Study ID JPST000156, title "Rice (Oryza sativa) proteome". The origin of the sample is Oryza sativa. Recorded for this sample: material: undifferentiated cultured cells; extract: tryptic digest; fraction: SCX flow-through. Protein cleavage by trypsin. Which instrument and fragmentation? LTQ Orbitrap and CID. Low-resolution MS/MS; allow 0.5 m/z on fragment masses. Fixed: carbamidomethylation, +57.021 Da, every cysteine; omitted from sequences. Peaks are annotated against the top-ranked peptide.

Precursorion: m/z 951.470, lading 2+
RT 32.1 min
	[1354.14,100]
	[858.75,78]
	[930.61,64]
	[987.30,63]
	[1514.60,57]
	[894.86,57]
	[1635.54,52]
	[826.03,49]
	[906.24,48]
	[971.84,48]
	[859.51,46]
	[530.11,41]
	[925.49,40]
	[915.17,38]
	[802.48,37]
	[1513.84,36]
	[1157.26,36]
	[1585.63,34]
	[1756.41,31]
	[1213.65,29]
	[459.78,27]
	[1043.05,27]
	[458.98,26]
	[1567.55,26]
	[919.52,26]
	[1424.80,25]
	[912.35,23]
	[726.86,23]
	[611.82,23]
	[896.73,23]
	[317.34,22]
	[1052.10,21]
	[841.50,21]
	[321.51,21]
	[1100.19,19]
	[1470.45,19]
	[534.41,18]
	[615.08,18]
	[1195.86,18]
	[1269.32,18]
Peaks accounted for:
930.61  y12
987.30  y13
1514.60  b20
894.86  y23++
530.11  y6
915.17  b11
802.48  y10
1157.26  b15
1585.63  b21
1043.05  b13
458.98  y5
1567.55  b21-H2O
912.35  y12-H2O
317.34  y3
1100.19  b14
615.08  b7
Best candidate: (+42.01)-AAAANSSASAAGAGGGSAAAAGLK, probability 0.90
Molecular formula: C76H128N26O31
Calculated mass: 1900.9239 Da
Matched intensity: 41%
Bonds covered: 11 of 23
Protein: Os12g0172500 protein (Os12g0172500, A0A8J8XWK0)
Position in protein: 2-25
Organism: Oryza sativa
Measured neutral mass: 1900.925 Da
Order taken from the database: A2-S7, A8-A11, G16-A18, G22-K24